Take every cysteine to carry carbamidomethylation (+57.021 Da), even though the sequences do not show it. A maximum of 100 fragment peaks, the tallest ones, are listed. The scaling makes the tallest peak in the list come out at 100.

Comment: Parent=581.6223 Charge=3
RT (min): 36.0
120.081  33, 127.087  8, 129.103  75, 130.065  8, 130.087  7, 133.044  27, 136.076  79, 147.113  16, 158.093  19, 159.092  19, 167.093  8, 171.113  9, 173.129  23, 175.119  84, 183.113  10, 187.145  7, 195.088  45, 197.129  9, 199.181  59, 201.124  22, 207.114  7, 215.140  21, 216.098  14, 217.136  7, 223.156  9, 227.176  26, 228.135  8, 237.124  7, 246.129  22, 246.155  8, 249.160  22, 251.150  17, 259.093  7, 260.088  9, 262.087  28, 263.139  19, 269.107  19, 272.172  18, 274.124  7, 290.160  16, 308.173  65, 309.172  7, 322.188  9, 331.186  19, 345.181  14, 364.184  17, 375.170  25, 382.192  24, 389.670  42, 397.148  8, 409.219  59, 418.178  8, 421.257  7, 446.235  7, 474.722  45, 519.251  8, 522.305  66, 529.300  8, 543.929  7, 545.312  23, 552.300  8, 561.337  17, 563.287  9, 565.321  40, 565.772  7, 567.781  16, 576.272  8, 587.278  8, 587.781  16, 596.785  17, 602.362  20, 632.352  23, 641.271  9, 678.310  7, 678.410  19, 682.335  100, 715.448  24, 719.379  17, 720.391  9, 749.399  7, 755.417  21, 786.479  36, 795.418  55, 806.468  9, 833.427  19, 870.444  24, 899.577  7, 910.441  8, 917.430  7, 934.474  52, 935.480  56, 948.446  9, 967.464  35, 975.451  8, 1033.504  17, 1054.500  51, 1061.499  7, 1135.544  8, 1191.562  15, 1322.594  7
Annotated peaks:
  120.08 Imm-F
  133.04 Imm-C(cam)
  158.09 y1-NH3
  171.11 b2
  175.12 y1
  260.09 internal SGD
  290.16 b3-H2O
  308.17 b3
  322.19 y2
  345.18 b6++
  382.19 internal HLM
  397.15 internal HSGD
  409.22 y3
  421.26 b4
  474.72 b9++
  519.25 internal HLMH
  522.31 y4
  543.93 y14+++
  552.30 b5
  587.28 y10-H2O++
  682.34 y5
  795.42 y6
  910.44 y7
  948.45 b9
  967.46 y8
  1054.50 y9
  1191.56 y10
  1322.59 y11
Plausible peptides:
* LGHLMHSGDLCLSFR, 99%
Modified residues: only the fixed ones
Chemical formula: C75H119N23O21S2
Calculated mass: 1741.8392 Da
Cleavages seen: 14 of 14
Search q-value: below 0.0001
Protein: Nephronectin (Npnt, Q91V88)
Taxon: Mus musculus
Neutral mass: 1741.845 Da

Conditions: Origin (species): Mus musculus. Sample conditions: strain: GAN-KP gastric cancer cells; material: extracellular vesicles from conditioned medium. The protein sample was treated with trypsin for digestion. The spectra were recorded on Q Exactive.